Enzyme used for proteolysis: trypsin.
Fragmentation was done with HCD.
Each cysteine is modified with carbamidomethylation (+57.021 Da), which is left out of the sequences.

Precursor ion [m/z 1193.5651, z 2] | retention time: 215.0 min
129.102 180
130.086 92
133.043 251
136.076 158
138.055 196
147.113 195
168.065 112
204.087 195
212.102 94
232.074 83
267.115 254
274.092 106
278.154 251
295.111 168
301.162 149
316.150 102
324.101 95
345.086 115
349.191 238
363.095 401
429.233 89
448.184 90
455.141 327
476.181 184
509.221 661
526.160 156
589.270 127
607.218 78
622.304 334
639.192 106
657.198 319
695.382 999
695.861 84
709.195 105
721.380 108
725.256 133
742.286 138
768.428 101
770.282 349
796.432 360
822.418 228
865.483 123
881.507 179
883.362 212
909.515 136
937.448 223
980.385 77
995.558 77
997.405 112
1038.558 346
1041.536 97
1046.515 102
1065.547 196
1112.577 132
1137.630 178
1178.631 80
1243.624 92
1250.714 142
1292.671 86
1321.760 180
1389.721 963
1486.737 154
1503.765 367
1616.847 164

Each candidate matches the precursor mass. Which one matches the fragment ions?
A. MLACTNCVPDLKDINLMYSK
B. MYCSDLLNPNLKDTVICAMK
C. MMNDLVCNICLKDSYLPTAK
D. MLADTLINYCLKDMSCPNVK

Select B (MYCSDLLNPNLKDTVICAMK).

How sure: 99%
Assigned peaks:
1389.721: y12
509.221: y4
363.095: int(CSD)
1503.765: y13
770.282: b6
622.304: y5
455.141: b3
657.198: b5
267.115: a2
133.043: imm C(cam)
278.154: y2
349.191: y3
822.418: y7
937.448: y8
883.362: b7
1065.547: y9
147.113: y1
476.181: int(CSDL)
129.102: y1-H2O
295.111: b2
1616.847: y14
136.076: imm Y
526.160: int(YCSD)
1486.737: y13-NH3
742.286: a6
345.086: int(CSD-H2O)
997.405: b8
639.192: b5-H2O
1046.515: y18 2+
316.150: int(SDL)
324.101: int(YC)
212.102: int(NP)
130.086: y1-NH3
429.233: int(SDLL)
1292.671: y11
232.074: int(CA)
1178.631: y10
980.385: b8-NH3